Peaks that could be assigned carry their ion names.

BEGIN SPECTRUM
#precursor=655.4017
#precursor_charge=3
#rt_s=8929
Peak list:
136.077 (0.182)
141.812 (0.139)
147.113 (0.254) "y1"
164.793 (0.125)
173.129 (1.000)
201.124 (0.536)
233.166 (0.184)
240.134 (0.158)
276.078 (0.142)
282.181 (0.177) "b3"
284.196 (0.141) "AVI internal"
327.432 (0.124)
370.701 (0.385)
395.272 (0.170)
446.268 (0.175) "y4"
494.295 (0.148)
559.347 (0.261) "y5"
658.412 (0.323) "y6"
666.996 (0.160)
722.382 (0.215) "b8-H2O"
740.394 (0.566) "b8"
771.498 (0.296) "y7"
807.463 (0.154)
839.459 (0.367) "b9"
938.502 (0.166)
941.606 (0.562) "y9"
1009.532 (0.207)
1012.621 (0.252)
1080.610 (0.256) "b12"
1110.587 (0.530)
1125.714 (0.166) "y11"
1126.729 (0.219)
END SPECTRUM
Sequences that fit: {"PAIATTNAVIAGLIVLEGLK": 0.99}
Modifications: none
Calculated monoisotopic mass: 1963.1718 Da
Matched intensity: 43%
Bonds covered: 10 of 19
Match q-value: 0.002
Protein: SUMO-activating enzyme subunit 2 (Uba2, Q9Z1F9)
Protein positions: 383-402
Precursor neutral mass: 1963.183 Da
Peptide ends: one end was not made by the enzyme

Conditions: The material is from Mus musculus. Protease: trypsin. Data were collected with HCD fragmentation on Q Exactive Plus.